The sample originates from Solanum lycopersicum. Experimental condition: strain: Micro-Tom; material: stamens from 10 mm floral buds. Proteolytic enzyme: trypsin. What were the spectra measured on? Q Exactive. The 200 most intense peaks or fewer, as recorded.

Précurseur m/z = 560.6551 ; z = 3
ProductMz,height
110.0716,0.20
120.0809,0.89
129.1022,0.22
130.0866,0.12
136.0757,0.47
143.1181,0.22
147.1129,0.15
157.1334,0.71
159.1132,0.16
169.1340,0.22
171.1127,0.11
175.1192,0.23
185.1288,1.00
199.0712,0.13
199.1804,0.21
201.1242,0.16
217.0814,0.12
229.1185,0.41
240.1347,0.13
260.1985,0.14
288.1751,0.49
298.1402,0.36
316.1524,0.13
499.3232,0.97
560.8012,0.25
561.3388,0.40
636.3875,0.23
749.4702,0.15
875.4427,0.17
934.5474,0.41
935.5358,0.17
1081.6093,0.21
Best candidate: IAVESVFNAIHPAALK 99%
PTMs: none
Chemical formula: C78H126N20O21
Explained intensity: 72%
Backbone bonds with an ion: 8 of 15
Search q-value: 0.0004
Source protein: Hydrolase family protein / HAD-superfamily protein (LOC101257571, A0A3Q7H3V9)
Taxon: Solanum lycopersicum
Order taken from the database: I1-A2, V3-V6, N8-A9, P12-A14
Explained peaks: Imm-H = 110.0716 | Imm-F = 120.0809 | y1-H2O = 129.1022 | y1-NH3 = 130.0866 | int AV-CO = 143.1181 | y1 = 147.1129 | a2 = 157.1334 | int AV = 171.1127 | b2 = 185.1288 | int ES-H2O = 199.0712 | int VE-CO = 201.1242 | int ES = 217.0814 | int VE = 229.1185 | int PAA = 240.1347 | y2 = 260.1985 | int VES-H2O = 298.1402 | int VES = 316.1524 | y5 = 499.3232 | y6 = 636.3875 | y7 = 749.4702 | y9 = 934.5474 | y10 = 1081.6093